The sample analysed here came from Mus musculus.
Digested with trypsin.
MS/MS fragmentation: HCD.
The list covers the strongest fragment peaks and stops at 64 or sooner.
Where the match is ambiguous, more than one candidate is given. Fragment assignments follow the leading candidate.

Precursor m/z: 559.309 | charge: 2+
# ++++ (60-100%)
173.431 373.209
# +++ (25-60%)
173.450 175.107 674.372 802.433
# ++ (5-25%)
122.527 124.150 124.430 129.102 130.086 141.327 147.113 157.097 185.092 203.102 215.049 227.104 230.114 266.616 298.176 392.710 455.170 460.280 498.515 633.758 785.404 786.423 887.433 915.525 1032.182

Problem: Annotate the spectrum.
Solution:
| m/z | ion |
|---|---|
| 147.113 | y1 |
| 373.209 | y3 |
| 674.372 | y6 |
| 802.433 | y7 |
| 915.525 | y8 |
| 203.102 | b2 |
| 129.102 | y1-H2O |
| 130.086 | y1-NH3 |
| 785.404 | y7-NH3 |
| 392.710 | y7-H2O(2+) |
| 185.092 | b2-H2O |
| 298.176 | b3-H2O |
| 175.107 | a2 |
| 227.104 | internal-PE |
| 230.114 | internal-QT |

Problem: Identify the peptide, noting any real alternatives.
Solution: TTLQTTVPEK (very high, 99%)

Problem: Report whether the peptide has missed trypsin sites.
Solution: No site was missed.

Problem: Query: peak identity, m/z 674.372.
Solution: The signal at m/z 674.372 is annotated y6: the last 6 residues (TTVPEK), charge 1+.

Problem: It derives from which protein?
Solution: Disintegrin and metalloproteinase domain-containing protein 5 (Adam5, Q3TTE0), residues 23 to 32.

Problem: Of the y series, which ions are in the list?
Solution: y1, y3, y6, y7 and y8.